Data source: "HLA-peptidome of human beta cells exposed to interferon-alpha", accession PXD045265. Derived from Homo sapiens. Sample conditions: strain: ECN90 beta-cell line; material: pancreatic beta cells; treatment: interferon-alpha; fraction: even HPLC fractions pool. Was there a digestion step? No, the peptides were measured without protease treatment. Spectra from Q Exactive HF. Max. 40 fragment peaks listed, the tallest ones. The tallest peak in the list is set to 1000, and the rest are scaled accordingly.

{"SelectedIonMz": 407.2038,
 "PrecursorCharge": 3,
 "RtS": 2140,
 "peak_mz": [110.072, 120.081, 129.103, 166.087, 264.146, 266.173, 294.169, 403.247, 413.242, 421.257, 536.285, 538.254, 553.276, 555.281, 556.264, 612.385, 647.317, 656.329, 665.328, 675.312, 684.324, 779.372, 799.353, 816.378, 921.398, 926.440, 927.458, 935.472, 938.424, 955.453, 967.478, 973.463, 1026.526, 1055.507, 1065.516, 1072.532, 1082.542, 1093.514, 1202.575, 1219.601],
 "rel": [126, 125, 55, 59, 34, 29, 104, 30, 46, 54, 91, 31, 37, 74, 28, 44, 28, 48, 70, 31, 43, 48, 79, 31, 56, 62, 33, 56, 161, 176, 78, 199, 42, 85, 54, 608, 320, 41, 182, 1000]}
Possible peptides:
1. HRFNEDRVF [99%]
Calculated mass: 1218.5894 Da | Mass error: +0.1 ppm | Bond coverage: 8 of 8 | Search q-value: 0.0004 | From protein: Centrosome and spindle pole-associated protein 1 (CSPP1, Q1MSJ5) | Location: 305-313 | Taxon: Homo sapiens | Residues the ladder does not order: none
Explained peaks:
immonium H 110.072
immonium F 120.081
y1 166.087
a2 266.173
b2 294.169
y3-H2O 403.247
a3 413.242
y3 421.257
y4 536.285
b4-NH3 538.254
b4 555.281
y5-H2O 647.317
a5 656.329
y5 665.328
b5 684.324
y6 779.372
b6 799.353
y7 926.440
a7 927.458
b7-NH3 938.424
b7 955.453
y8-NH3 1065.516
y8 1082.542
precursor 1219.601